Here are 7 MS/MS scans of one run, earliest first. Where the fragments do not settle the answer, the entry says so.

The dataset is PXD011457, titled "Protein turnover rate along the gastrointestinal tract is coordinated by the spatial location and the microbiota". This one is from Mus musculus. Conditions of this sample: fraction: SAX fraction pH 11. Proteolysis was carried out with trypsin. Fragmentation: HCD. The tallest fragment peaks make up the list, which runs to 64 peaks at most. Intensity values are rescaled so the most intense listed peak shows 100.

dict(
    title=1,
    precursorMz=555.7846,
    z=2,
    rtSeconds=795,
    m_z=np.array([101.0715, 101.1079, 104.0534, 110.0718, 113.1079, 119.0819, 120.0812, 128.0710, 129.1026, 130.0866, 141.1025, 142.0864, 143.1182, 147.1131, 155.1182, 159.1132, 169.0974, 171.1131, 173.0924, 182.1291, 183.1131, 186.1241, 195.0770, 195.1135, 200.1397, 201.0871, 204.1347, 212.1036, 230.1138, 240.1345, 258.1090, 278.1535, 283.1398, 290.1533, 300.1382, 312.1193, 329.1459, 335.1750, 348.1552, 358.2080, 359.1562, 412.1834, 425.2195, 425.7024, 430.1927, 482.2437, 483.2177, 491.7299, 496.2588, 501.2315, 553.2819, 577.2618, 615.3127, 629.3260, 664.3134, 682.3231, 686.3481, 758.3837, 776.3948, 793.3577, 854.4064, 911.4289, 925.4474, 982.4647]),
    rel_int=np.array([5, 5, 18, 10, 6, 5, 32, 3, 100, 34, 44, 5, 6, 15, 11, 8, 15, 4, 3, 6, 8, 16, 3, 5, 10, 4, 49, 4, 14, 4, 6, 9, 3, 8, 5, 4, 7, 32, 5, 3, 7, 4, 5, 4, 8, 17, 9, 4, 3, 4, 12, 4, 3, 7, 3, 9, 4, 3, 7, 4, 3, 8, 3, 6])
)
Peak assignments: immonium Q = 101.0715, a1 = 101.1079, immonium M = 104.0534, immonium F = 120.0812, y1-H2O = 129.1026, y1-NH3 = 130.0866, y1 = 147.1131, b2-H2O = 182.1291, b2-NH3 = 183.1131, b2 = 200.1397, int. QEA = 329.1459, y2 = 335.1750, int. EAF = 348.1552, int. TQE = 359.1562, int. ATQE = 430.1927, y3 = 482.2437, y4 = 553.2819, b6 = 629.3260, y5-H2O = 664.3134, y5 = 682.3231, b7-H2O = 758.3837, b7 = 776.3948, y6-NH3 = 793.3577, y7 = 911.4289, y8 = 982.4647
Assignment: KATQEAFM[Carbamidomethyl]K
Confidence: 0.65
Competing matches: KATQEAFMK[Carbamidomethyl] [0.10]
The peaks do not settle the modification site.

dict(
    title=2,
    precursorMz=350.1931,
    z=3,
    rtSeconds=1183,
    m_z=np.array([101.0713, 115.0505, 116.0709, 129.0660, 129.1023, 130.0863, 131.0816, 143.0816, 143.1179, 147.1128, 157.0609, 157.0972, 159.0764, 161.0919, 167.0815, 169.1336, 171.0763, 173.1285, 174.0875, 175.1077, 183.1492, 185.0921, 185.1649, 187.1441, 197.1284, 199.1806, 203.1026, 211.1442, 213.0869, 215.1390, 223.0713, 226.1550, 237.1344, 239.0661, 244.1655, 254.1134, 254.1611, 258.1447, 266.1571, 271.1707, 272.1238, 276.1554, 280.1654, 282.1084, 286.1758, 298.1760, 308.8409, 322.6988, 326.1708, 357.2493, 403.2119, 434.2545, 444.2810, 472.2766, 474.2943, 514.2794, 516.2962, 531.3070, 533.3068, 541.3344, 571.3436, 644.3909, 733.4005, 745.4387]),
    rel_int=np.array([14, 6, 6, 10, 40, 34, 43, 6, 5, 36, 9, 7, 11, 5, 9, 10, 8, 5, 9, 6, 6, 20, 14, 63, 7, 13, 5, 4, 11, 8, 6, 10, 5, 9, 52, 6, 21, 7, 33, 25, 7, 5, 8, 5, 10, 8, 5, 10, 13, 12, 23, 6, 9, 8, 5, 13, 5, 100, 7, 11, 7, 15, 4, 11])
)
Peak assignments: y1-H2O = 129.1023, y1-NH3 = 130.0863, y1 = 147.1128, a2 = 174.0875, y4 2+ = 266.1571, y5 2+ = 322.6988, y3 = 434.2545, y4-NH3 = 514.2794, y4 = 531.3070, y5 = 644.3909, y6 = 745.4387
Assignment: NSTTLPRMK isolated at M+1
Confidence: 0.99
Elemental formula: C43H78N14O14S

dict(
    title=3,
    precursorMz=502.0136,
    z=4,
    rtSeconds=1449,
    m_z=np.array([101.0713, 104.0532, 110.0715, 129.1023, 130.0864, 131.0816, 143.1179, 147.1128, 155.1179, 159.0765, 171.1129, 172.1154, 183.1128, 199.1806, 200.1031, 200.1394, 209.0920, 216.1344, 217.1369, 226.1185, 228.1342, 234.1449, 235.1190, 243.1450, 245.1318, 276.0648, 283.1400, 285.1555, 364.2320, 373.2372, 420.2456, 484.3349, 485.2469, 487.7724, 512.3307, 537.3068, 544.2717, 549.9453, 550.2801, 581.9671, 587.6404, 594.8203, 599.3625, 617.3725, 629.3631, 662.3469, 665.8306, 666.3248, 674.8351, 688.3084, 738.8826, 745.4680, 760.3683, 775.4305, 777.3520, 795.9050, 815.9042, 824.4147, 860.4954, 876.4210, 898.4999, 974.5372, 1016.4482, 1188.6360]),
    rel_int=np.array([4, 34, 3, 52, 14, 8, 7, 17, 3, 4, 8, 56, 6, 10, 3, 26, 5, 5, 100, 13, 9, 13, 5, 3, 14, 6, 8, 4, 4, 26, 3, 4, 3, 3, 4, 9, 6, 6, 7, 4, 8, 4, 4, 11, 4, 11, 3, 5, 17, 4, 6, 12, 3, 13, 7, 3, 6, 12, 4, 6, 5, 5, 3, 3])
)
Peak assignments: immonium Q = 101.0713, immonium H = 110.0715, y1-H2O = 129.1023, y1-NH3 = 130.0864, y1 = 147.1128, y2-H2O = 216.1344, y2 = 234.1449, y9 2+ = 487.7724, y10 2+ = 537.3068, y9 = 974.5372
Assignment: KQ[Deamidated]PPHDVEVKAAEQNVSK
Confidence: 0.50

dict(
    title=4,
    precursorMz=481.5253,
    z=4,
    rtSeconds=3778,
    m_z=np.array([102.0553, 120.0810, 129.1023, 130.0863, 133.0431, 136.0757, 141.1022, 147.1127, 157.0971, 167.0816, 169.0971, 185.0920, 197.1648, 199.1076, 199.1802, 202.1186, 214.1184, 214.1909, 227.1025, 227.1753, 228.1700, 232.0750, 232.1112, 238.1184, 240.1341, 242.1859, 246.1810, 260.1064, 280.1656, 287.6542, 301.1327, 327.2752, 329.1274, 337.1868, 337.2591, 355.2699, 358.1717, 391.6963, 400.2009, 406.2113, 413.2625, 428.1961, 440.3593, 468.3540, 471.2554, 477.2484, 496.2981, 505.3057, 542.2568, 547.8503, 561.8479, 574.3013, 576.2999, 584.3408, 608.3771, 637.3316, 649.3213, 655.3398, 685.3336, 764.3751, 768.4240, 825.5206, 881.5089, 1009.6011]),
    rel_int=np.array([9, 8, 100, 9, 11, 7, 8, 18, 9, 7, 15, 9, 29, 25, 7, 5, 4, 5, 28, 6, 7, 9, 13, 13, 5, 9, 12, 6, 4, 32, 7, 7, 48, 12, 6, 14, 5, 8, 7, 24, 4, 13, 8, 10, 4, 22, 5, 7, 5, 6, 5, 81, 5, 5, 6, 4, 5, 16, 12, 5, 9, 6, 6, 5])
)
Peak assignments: immonium E = 102.0553, y1-H2O = 129.1023, y1-NH3 = 130.0863, immonium C(cam) = 133.0431, y1 = 147.1127, a2 = 214.1909, y2-H2O = 228.1700, b2 = 242.1859, y2 = 246.1810, y5 2+ = 287.6542, a3 = 327.2752, int. PAC[Carbamidomethyl] = 329.1274, b3-H2O = 337.2591, b3 = 355.2699, int. KND = 358.1717, y7-H2O 2+ = 391.6963, y3 = 406.2113, b7 2+ = 413.2625, int. PAC[Carbamidomethyl]V = 428.1961, a4 = 440.3593, b4 = 468.3540, int. IKND = 471.2554, y4 = 477.2484, b9-H2O 2+ = 496.2981, b9 2+ = 505.3057, b10 2+ = 561.8479, y5 = 574.3013, y6-H2O = 685.3336, b7 = 825.5206, b9 = 1009.6011
Assignment: KIIIKNDPSLPEPAC[Carbamidomethyl]VK isolated at M+1
Confidence: 0.99
Elemental formula: C86H148N22O25S

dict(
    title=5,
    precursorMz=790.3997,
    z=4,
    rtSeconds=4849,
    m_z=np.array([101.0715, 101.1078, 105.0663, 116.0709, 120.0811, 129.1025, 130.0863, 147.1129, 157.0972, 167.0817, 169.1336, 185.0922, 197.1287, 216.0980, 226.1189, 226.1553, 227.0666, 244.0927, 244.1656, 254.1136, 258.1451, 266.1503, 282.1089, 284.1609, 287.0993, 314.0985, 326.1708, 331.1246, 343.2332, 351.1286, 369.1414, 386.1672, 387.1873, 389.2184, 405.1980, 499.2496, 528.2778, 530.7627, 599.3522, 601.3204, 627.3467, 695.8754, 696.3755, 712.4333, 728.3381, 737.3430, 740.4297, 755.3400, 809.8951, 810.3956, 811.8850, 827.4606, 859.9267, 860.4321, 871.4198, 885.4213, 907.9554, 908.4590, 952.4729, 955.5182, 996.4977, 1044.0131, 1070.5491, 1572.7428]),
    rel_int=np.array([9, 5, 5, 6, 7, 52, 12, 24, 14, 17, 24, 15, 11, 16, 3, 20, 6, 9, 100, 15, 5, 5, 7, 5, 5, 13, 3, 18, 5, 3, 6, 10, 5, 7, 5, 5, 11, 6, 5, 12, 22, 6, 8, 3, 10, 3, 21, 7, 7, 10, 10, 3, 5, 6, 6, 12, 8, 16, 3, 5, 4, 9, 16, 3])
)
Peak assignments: immonium Q = 101.0715, a1 = 101.1078, y1-H2O = 129.1025, y1-NH3 = 130.0863, y1 = 147.1129, y2-H2O = 226.1553, int. EGG = 244.0927, y2 = 244.1656, int. SPV-H2O = 266.1503, int. SPV = 284.1609, int. GND = 287.0993, int. SQD = 331.1246, y3 = 343.2332, int. GNDV = 386.1672, b5 = 528.2778, a6 = 599.3522, b6 = 627.3467, a7 = 712.4333, b7 = 740.4297, y15 2+ = 809.8951, y15 2+ isotope = 810.3956, b8 = 827.4606, y17 2+ = 907.9554, y17 2+ isotope = 908.4590, b9 = 955.5182, b10 = 1070.5491
Assignment: KLGNDVISQDPSSPVSC[Carbamidomethyl]NTERLEGGATVPK isolated at M+3
Confidence: 0.85
Elemental formula: C131H219N39O49S

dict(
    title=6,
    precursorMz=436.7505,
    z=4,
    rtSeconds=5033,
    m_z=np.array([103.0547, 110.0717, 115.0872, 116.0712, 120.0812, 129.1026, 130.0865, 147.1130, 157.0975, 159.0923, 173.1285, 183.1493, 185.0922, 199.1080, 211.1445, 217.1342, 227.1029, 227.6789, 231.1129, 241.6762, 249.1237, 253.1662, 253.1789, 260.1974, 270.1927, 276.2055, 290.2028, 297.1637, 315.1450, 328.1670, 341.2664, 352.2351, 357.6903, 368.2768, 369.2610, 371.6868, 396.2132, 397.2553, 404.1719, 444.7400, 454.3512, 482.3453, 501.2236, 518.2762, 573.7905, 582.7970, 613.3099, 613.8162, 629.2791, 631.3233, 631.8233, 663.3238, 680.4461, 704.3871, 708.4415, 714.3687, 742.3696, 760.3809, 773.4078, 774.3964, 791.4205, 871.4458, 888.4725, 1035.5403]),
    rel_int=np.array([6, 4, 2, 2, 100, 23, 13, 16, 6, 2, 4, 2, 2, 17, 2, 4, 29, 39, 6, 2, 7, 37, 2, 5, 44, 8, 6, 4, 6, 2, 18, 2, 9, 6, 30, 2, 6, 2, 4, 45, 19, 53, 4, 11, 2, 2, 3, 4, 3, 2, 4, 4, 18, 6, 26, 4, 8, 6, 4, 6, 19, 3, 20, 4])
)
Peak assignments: immonium F = 120.0812, y1-H2O = 129.1026, y1-NH3 = 130.0865, y1 = 147.1130, int. PS-CO = 157.0975, int. LP-CO = 183.1493, int. PS = 185.0922, int. PE-CO = 199.1080, int. LP = 211.1445, int. PE = 227.1029, b4 2+ = 241.6762, b2-NH3 = 253.1662, y2 = 260.1974, b2 = 270.1927, b5 2+ = 290.2028, a3 = 341.2664, b3-NH3 = 352.2351, b3 = 369.2610, y6 2+ = 396.2132, int. SC[Carbamidomethyl]R = 404.1719, y7 2+ = 444.7400, a4 = 454.3512, b4 = 482.3453, int. PSC[Carbamidomethyl]R = 501.2236, y8 2+ = 518.2762, y9-H2O 2+ = 573.7905, y9 2+ = 582.7970, int. PSC[Carbamidomethyl]RQ = 629.2791, y10 2+ = 631.3233, y10 2+ isotope = 631.8233, a6 = 680.4461, y5 = 704.3871, b6 = 708.4415, int. PSC[Carbamidomethyl]RQL = 742.3696, y6-H2O = 773.4078, y6-NH3 = 774.3964, y6 = 791.4205, y7-NH3 = 871.4458, y7 = 888.4725, y8 = 1035.5403
Assignment: LRVLPEFPSC[Carbamidomethyl]RQLK isolated at M+1
Confidence: 0.99
Elemental formula: C78H131N23O20S

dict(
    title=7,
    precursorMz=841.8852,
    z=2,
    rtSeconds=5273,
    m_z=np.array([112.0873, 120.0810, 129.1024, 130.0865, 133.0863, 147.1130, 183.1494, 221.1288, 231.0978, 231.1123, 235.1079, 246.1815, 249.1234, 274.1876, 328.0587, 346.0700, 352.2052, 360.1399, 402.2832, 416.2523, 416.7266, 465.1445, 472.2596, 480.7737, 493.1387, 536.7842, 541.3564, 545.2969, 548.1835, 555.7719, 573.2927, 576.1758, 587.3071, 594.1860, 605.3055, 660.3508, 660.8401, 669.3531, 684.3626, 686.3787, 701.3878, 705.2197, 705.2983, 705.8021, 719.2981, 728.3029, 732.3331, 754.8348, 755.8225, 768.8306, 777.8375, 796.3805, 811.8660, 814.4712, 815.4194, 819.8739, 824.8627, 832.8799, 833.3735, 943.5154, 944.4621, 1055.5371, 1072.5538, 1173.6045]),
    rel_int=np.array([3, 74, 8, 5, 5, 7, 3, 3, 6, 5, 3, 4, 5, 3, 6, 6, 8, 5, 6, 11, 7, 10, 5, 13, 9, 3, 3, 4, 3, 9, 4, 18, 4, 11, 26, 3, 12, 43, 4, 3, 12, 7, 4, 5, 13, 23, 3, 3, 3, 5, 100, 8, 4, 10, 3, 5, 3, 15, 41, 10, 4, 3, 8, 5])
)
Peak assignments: immonium R-NH3 = 112.0873, immonium F = 120.0810, y1-H2O = 129.1024, y1-NH3 = 130.0865, y1 = 147.1130, int. FT-CO = 221.1288, int. TE = 231.0978, int. FT-H2O = 231.1123, y2 = 246.1815, int. FT = 249.1234, b3-H2O = 328.0587, b3 = 346.0700, int. TEE = 360.1399, y3 = 402.2832, y6 2+ = 416.2523, a4 = 465.1445, y7-NH3 2+ = 472.2596, y7 2+ = 480.7737, b4 = 493.1387, y8-NH3 2+ = 536.7842, y4-NH3 = 541.3564, y8 2+ = 545.2969, b5-H2O = 576.1758, y9-NH3 2+ = 587.3071, b5 = 594.1860, y10-H2O 2+ = 660.3508, y10-NH3 2+ = 660.8401, y10 2+ = 669.3531, y5-NH3 = 701.3878, b6-H2O = 705.2197, b11 2+ = 719.2981, b12 2+ = 768.8306, y6-NH3 = 814.4712, precursor-H2O 2+ = 832.8799, precursor-NH3 2+ = 833.3735, y7-NH3 = 943.5154, y8-NH3 = 1072.5538, y9-NH3 = 1173.6045
Assignment: C[Pyro-carbamidomethyl]SDFTEEIC[Carbamidomethyl]RRVK
Confidence: 0.70